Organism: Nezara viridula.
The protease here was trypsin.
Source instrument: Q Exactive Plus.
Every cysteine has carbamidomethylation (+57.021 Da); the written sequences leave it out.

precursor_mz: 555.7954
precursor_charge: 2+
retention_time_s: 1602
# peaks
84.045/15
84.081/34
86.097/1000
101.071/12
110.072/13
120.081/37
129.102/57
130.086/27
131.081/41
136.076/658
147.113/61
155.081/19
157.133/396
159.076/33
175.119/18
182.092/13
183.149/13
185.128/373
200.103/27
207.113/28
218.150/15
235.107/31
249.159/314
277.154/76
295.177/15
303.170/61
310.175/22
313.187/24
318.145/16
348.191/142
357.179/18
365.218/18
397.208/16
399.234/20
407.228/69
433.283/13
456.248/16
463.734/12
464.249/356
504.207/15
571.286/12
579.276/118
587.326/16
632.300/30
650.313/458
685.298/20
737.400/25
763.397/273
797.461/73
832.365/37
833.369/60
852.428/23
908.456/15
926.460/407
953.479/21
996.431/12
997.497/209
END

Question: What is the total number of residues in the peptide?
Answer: 10 residues.

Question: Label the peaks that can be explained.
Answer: 84.081 (imm K-NH3) | 86.097 (imm L/I) | 129.102 (y1-H2O+) | 130.086 (y1-NH3+) | 136.076 (imm Y) | 147.113 (y1+) | 155.081 (GP internal) | 157.133 (a2+) | 185.128 (b2+) | 207.113 (AY-CO internal) | 235.107 (AY internal) | 249.159 (YI-CO internal) | 277.154 (YI internal) | 310.175 (y2+) | 318.145 (GPY internal) | 348.191 (b3+) | 357.179 (IADG internal) | 407.228 (y3+) | 463.734 (y8++) | 464.249 (y4+) | 579.276 (y5+) | 632.300 (y6-H2O+) | 650.313 (y6+) | 763.397 (y7+) | 908.456 (y8-H2O+) | 926.460 (y8+) | 997.497 (y9+)

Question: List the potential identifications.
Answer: IAYIADGPYK
Confidence: 99%

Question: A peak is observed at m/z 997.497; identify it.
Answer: You are looking at y9+ at m/z 997.497, which corresponds to the last 9 residues (AYIADGPYK), charge 1+.

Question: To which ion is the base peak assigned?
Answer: m/z 86.097 represents imm L/I, namely the immonium ion of leucine or isoleucine.

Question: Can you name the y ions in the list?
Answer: y1, y2, y3, y4, y5, y6, y7, y8 and y9.

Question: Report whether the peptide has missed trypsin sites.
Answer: None.